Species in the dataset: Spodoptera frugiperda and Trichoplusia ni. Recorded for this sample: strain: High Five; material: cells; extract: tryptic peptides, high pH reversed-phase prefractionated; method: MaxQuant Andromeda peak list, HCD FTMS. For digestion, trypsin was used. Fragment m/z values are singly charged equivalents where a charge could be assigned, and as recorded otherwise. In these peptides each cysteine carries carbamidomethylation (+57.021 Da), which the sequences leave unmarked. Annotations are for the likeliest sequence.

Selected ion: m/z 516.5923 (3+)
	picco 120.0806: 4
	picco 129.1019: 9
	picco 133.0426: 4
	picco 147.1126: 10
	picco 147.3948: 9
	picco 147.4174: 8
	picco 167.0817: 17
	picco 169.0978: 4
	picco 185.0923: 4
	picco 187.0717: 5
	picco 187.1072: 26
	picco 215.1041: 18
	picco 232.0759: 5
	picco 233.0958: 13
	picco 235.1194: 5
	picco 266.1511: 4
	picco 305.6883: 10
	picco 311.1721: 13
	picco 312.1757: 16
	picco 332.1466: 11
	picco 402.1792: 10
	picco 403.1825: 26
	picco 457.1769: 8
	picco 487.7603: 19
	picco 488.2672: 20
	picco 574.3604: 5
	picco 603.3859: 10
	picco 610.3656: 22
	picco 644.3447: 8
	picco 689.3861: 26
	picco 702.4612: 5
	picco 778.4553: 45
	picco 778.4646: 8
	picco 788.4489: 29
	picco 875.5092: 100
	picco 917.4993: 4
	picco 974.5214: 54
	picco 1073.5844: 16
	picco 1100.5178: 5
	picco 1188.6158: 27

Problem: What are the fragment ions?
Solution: 147.11 y(1); 574.36 y(5); 689.39 y(6); 788.45 y(7); 917.50 y(8); 974.52 y(9); 487.76 y(9)^2; 1073.58 y(10); 1188.62 y(11); 644.34 y(12)^2; 129.10 y(1)-18; 457.18 b(4)-18; 233.10 a(2)

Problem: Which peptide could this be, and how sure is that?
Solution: EMVDVGEVDDALKK, very high

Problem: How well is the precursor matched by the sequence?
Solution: We calculate m/z 516.5922, so the error is +0.1 ppm.

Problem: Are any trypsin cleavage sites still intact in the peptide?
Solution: Missed cleavages: 1; C-terminal to K13.